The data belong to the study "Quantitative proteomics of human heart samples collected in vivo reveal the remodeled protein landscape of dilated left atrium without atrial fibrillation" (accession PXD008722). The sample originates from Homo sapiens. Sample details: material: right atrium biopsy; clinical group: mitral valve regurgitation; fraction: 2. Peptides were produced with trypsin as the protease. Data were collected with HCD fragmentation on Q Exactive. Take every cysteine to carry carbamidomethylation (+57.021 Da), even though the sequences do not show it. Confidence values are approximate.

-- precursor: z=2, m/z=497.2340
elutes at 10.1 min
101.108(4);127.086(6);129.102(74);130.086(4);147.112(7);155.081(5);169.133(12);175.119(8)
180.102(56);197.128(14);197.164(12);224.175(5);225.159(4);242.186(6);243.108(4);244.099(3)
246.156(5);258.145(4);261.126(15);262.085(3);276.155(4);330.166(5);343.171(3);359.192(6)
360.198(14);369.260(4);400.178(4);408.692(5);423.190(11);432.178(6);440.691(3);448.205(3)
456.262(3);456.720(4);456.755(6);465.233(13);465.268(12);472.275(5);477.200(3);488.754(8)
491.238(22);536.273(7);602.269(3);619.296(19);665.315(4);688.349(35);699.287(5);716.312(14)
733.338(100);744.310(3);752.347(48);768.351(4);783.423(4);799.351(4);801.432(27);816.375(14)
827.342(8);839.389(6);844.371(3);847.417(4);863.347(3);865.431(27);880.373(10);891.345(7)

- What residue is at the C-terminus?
  R, that is, arginine.

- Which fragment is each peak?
  175.119 -> y1 +R, 246.156 -> y2 +A, 360.198 -> y3 +N, 491.238 -> y4 +M, 619.296 -> y5 +Q, 733.338 -> y6 +N, 880.373 -> y7 +M(ox), 440.691 -> y7(2+), 261.126 -> b2 +LM(ox), 343.171 -> y3-NH3, 602.269 -> y5-NH3, 716.312 -> y6-NH3, 816.375 -> y7-CH4SO, 863.347 -> y7-NH3, 408.692 -> y7-CH4SO(2+), 432.178 -> y7-NH3(2+), 197.128 -> b2-CH4SO, 465.233 -> prec-CH4SO(2+)

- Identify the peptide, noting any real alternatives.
  LM(ox)NQMNAR
Probability: 99%
Looks chimeric with: KLSEIM(ox)EK/2 at m/z 497.27, with 147.112 -> y1, 242.186 -> b2, 276.155 -> y2, 423.190 -> y3, 536.273 -> y4, 665.315 -> y5, 752.347 -> y6, 847.417 -> b7, 865.431 -> y7